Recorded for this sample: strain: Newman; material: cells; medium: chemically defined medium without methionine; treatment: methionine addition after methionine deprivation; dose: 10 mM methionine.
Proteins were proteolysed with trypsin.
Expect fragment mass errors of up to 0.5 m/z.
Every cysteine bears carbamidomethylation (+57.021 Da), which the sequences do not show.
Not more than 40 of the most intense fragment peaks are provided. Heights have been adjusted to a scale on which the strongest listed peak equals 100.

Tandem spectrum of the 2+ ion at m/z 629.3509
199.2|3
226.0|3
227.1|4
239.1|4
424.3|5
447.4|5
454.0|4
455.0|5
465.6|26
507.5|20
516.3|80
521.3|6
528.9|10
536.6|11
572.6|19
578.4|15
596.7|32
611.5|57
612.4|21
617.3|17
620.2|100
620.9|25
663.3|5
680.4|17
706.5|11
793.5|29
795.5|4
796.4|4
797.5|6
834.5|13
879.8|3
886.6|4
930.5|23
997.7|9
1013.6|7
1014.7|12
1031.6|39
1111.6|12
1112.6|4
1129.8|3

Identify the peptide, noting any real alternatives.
{"IITHLQQYNK": 0.99}

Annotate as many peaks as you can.
424.3	y3
680.4	y5
793.5	y6
930.5	y7
1031.6	y8
516.3	y8 2+
227.1	b2
578.4	b5
706.5	b6
834.5	b7
997.7	b8
1111.6	b9
663.3	y5-NH3
1013.6	y8-H2O
507.5	y8-H2O 2+
447.4	b4-H2O
199.2	a2
620.2	precursor-H2O 2+
1112.6	b9 M+1